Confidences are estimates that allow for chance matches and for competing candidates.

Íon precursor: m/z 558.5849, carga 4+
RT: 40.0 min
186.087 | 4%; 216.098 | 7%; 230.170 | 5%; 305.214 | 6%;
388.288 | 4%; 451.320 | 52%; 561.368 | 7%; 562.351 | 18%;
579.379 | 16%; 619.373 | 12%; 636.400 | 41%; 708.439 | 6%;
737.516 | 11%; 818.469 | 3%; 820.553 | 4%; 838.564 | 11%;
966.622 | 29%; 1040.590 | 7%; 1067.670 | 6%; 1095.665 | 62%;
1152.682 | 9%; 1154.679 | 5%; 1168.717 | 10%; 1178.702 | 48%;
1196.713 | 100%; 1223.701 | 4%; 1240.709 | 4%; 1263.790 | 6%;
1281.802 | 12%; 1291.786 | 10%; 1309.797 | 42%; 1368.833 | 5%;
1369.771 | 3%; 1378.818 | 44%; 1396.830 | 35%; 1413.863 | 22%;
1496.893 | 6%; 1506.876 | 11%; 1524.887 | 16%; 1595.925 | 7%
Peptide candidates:
* (tmtpro)-K(tmtpro)TQETLSQAGQK(tmtpro) 99%
PTMs: a TMTpro tag on the N-terminus, a TMTpro tag on K1 and a TMTpro tag on K12; Chemical formula: C78[13C]21H170N20[15N]6O30; Theoretical neutral mass: 2230.3103 Da; Precursor error: +0.1 ppm; Matched intensity: 90%; Source protein: Tumor protein D54 (Tpd52l2, Q6PCT3); Protein positions: 128-139; Order not fixed by the main ion series: none
Annotation: 186.09 internal GQ; 216.10 internal SQ; 305.21 cleaved tag; 451.32 y1; 561.37 y2-H2O; 562.35 y2-NH3; 579.38 y2; 619.37 y3-NH3; 636.40 y3; 737.52 b1; 818.47 y5-NH3; 820.55 b2-H2O; 838.56 b2; 966.62 b3; 1067.67 a4; 1095.67 b4; 1168.72 a5; 1178.70 b5-H2O; 1196.71 b5; 1281.80 a6; 1291.79 b6-H2O; 1309.80 b6; 1368.83 a7; 1378.82 b7-H2O; 1396.83 b7; 1496.89 a8; 1506.88 b8-H2O; 1524.89 b8; 1595.93 b9

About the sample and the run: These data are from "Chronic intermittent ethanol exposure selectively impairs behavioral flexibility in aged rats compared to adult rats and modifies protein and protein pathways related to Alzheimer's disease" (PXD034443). Species: Rattus norvegicus. The sample: material: hippocampus; time: young adult (8 weeks old at start); tmt mix: ethanol gavage and water gavage rats; fraction: 10. The proteins were cleaved with trypsin. Instrument: Q Exactive HF.